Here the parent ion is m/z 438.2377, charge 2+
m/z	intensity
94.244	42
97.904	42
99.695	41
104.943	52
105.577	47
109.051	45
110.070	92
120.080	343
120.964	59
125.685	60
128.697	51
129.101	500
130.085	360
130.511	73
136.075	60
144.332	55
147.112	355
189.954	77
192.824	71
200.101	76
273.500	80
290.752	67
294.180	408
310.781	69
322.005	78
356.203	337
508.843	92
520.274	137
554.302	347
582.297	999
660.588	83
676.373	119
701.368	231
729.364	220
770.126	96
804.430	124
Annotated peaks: 582.297 b5, 129.101 y1-H2O, 294.180 y2, 130.085 y1-NH3, 147.112 y1, 554.302 a5, 120.080 imm. F, 356.203 b3, 701.368 a6, 729.364 b6, 520.274 y4, 804.430 y6, 676.373 y5, 200.101 b2
Leading candidate: AQRPEFK
Estimated confidence: 0.98
Alternatives: n/a
Modifications: none; Formula: C39H62N12O11; Error: -6.0 ppm; Backbone bonds with an ion: 5 of 6; Organism: Flavobacterium johnsoniae; Precursor neutral mass: 874.461 Da; Residues whose order the peaks leave open: P4-E5

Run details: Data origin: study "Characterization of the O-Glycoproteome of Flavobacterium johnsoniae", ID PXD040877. Sample species: Flavobacterium johnsoniae UW101. Sample conditions: strain: UW101; material: soluble fraction; extract: SDS-PAGE gel bands, trypsin digest. The digesting enzyme was trypsin. For these measurements the instrument was Orbitrap Fusion Lumos.